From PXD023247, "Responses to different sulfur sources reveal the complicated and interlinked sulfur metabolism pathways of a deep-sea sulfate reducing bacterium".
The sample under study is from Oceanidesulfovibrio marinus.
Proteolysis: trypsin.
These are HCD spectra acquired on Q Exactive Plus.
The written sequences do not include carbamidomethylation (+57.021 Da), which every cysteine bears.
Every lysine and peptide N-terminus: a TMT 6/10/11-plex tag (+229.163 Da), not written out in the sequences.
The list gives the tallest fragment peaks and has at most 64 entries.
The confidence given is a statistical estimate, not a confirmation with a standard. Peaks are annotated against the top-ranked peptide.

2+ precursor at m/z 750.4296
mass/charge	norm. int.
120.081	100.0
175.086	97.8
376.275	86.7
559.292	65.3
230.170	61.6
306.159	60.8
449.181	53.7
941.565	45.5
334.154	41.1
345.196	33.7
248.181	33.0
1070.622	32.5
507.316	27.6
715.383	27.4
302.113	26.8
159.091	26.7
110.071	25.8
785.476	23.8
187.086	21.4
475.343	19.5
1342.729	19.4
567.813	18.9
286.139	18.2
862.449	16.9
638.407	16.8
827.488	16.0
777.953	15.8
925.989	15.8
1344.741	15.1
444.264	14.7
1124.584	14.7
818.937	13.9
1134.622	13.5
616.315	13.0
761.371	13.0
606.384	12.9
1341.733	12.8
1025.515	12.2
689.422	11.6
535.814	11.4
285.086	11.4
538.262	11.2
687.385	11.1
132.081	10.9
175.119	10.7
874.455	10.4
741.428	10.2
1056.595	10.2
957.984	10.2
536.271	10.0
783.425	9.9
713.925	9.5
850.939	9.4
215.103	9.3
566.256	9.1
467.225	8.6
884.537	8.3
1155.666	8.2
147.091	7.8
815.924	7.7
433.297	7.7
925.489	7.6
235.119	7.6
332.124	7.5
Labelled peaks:
m/z 120.081: imm F
m/z 376.275: y1+
m/z 559.292: b3+
m/z 230.170: tag ion
m/z 941.565: y6+
m/z 345.196: b1+
m/z 715.383: b5+
m/z 785.476: y4+
m/z 475.343: y2+
m/z 862.449: b6+
m/z 638.407: y3+
m/z 444.264: b2+
m/z 1124.584: b8+
m/z 616.315: b4+
m/z 1025.515: b7+
m/z 687.385: a5+
m/z 741.428: prec-H2O++
m/z 1056.595: y7+
m/z 467.225: internal GVFY
m/z 884.537: y5+
m/z 1155.666: y8+
Peptide call: DVN(deam)GVFYVK - secure
Modifications: deamidation on N3
Monoisotopic mass: 1498.8437 Da
Explained intensity: 42%
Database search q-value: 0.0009
Observed mass: 1498.845 Da
Residues the ladder does not order: none